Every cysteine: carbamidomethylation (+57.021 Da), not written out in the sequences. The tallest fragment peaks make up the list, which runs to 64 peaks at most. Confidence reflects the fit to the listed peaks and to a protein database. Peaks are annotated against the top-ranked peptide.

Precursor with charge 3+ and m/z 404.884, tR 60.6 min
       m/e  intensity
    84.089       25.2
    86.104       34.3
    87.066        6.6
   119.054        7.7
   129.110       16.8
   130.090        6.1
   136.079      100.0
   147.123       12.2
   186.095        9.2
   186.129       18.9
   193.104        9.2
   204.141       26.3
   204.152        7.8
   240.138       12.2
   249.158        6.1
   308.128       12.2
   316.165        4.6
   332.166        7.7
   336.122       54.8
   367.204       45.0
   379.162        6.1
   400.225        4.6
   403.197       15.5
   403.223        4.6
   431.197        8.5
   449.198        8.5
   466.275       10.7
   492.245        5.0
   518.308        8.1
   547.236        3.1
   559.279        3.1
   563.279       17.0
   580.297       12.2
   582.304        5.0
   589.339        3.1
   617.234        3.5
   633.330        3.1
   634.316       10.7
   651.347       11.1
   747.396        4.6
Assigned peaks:
204.141 y2
367.204 y3
466.275 y4
580.297 y5
651.347 y6
336.122 b3
449.198 b4
633.330 b6
747.396 b7
130.090 y1-NH3
186.129 y2-H2O
563.279 y5-NH3
634.316 y6-NH3
431.197 b4-H2O
308.128 a3
136.079 Imm-Y
Peptide call: DGYLIANVYGK, probability 0.99
Modifications: none
Theoretical neutral mass: 1211.6186 Da
Share of listed intensity explained: 61%
Cleavages seen: 7 of 10
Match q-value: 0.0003
From protein: Large ribosomal subunit protein bL25 (rplY, P56078)
Residues: 21-31
Organism: Helicobacter pylori

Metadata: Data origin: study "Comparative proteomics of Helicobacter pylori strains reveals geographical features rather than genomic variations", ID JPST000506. The sample: organism: Helicobacter pylori. Enzyme: trypsin.